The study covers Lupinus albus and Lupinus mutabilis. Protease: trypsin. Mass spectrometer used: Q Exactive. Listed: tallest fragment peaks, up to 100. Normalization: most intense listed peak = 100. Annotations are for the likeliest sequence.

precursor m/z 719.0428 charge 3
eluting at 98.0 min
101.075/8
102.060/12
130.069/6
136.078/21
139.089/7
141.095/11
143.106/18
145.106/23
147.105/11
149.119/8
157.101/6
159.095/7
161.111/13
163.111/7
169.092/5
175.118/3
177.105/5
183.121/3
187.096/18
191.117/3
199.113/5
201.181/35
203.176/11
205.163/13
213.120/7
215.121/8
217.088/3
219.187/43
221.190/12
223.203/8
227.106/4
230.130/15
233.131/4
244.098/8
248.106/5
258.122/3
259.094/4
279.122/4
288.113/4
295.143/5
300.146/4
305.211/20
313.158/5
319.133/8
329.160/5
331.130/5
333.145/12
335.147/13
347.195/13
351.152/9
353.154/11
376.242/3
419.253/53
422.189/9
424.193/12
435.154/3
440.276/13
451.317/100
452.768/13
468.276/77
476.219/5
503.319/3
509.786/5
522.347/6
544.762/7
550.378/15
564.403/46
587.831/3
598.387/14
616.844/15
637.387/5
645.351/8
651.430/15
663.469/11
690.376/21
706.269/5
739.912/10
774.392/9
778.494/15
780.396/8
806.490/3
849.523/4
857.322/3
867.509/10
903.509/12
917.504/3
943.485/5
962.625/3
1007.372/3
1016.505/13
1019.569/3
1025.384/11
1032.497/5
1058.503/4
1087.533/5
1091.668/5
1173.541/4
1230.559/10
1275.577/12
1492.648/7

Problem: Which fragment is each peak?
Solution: 136.08 imm(Y); 305.21 whole tag; 435.15 DDGF internal; 440.28 a_1; 451.32 y_1; 468.28 b_1; 564.40 y_2; 663.47 y_3; 706.27 PSQYDD internal; 778.49 y_4; 943.49 b_5; 1058.50 b_6; 1173.54 b_7; 1230.56 b_8; 1492.65 b_10

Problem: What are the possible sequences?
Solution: [+304.2054]-YPSQYDDGFDVLK[+304.2054] [99%]